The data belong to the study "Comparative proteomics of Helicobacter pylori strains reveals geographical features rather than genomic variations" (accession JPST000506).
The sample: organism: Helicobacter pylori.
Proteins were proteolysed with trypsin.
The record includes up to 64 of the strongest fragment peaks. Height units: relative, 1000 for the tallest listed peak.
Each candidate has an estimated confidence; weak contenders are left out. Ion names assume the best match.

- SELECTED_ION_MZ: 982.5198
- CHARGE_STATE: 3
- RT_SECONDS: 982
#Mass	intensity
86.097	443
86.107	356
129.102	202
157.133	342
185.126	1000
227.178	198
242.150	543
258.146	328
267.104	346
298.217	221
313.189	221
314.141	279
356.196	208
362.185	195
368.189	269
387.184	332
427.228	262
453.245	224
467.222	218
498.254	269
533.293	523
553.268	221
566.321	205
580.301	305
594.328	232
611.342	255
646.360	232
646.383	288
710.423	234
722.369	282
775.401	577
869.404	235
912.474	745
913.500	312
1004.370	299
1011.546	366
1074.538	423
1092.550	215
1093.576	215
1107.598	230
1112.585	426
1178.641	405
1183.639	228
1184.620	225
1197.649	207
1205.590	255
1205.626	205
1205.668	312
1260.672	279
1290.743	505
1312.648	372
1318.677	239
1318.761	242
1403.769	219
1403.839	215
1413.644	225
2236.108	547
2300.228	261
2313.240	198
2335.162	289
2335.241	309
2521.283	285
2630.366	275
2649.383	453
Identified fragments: none
Best candidate: none found
Neutral mass: 2944.538 Da